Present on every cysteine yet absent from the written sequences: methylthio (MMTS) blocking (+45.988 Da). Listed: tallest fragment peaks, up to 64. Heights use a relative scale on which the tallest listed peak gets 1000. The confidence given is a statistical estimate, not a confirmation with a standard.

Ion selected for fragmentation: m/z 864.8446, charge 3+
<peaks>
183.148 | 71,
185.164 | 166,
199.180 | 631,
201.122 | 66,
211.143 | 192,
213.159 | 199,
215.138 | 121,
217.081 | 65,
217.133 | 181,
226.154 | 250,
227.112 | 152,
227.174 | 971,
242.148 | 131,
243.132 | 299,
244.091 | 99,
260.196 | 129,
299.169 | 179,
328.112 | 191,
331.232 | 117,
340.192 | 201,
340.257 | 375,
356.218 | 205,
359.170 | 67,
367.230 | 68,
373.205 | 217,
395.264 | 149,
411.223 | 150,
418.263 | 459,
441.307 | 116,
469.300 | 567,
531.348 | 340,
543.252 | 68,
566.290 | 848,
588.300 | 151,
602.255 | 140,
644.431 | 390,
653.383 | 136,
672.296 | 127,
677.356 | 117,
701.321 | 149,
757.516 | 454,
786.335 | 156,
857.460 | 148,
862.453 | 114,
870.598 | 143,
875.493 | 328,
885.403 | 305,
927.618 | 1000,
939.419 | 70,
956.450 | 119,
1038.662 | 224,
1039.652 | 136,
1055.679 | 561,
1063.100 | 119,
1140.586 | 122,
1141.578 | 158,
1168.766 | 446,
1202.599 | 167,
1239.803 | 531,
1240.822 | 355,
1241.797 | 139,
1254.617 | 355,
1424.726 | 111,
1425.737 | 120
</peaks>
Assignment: IILEPSPFNENVALQGLLLLSAIK
Assignment confidence: fairly confident, 90%
Elemental formula: C121H202N28O34; Precursor mass error: +7.0 ppm; Matched intensity: 60%; Bonds covered: 16 of 23; From protein: Clathrin heavy chain (CHC1, P22137); Protein positions: 1017-1040; Protein's organism: Saccharomyces cerevisiae; Observed mass: 2591.512 Da
Fragment matches: 199.180 a(2), 201.122 y(4)-NH3^2, 215.138 internal-LE-CO, 227.174 b(2), 242.148 internal-LQ, 243.132 internal-LE, 244.091 internal-NE, 260.196 y(2), 299.169 internal-LQG, 331.232 y(3), 340.257 b(3), 356.218 internal-ILE, 359.170 internal-PFN, 418.263 y(4), 441.307 a(4), 469.300 b(4), 531.348 y(5), 543.252 internal-PSPFN, 602.255 internal-PFNEN, 644.431 y(6), 653.383 b(6), 672.296 internal-PSPFNE, 701.321 internal-PFNENV, 757.516 y(7), 870.598 y(8), 927.618 y(9), 1055.679 y(10), 1140.586 b(10), 1168.766 y(11), 1239.803 y(12), 1424.726 b(13), 1425.737 b(13) isotope

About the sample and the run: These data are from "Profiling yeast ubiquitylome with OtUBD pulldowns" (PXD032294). Sampled organism(s): Saccharomyces cerevisiae. Experimental condition: material: whole cell lysate, affinity pulldown eluate; medium: YPD; time: mid-exponential phase. For digestion, trypsin was used. Instrument for these spectra: Q Exactive.